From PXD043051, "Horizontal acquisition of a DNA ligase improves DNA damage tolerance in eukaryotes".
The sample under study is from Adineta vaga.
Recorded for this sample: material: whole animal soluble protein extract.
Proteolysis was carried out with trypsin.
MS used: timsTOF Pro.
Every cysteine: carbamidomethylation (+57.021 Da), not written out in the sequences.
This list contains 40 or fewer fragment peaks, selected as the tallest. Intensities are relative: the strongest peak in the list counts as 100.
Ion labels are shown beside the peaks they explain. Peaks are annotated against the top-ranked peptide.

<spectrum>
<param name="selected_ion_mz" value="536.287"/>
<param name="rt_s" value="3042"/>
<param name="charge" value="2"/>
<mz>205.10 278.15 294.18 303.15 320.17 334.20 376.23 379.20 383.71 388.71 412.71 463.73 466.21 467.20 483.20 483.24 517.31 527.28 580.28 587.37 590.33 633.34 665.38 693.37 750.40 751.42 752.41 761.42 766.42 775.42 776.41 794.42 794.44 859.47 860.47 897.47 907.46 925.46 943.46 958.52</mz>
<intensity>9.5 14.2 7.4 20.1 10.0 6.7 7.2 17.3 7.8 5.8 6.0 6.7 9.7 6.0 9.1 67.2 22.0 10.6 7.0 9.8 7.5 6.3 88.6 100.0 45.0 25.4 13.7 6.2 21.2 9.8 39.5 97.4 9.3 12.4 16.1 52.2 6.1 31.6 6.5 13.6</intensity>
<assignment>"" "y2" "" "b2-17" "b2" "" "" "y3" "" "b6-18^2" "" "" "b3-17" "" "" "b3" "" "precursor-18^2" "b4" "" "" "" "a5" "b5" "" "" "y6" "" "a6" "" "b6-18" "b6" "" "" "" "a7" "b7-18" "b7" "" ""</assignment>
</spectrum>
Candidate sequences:
* YRYPITMK	firm
Formula: C50H78N12O12S
Calculated monoisotopic mass: 1070.5583 Da
Order not fixed by the main ion series: Y1-R2